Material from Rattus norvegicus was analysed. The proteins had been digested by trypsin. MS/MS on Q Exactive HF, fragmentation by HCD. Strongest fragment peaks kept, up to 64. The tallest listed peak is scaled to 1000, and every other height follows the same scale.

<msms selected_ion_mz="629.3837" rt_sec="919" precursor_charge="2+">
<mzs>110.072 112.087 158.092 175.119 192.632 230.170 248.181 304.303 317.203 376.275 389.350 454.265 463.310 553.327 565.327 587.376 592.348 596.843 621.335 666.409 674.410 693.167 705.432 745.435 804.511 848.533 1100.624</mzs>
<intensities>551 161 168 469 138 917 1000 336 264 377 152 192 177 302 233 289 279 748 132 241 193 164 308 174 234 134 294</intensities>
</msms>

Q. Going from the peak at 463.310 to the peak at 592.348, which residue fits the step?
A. Spacing 129.038 -> glutamate (E), residue mass 129.043.

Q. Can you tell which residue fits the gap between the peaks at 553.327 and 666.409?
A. Between the peaks lies a gap of 113.082, matching leucine or isoleucine (L/I), for which the residue mass is 113.084.

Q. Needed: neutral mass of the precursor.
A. Subtract 1.00728 from the m/z and multiply the result by 2: 1256.753 Da.

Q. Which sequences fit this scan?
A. (tmt)-SHVIESK(tmt)
Est. probability: 0.99

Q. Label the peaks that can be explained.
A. cleaved tag at 230.170 | H immonium at 110.072 | y1 at 376.275 | y4 at 705.432 | b3 at 553.327 | y3 at 592.348 | b1 at 317.203 | b4 at 666.409 | y5 at 804.511 | b2 at 454.265 | y2 at 463.310

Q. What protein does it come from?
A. Golgin subfamily A member 4 (Golga4, Q5U4E6), residues 1942 to 1948.

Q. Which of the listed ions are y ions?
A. y1, y2, y3, y4 and y5.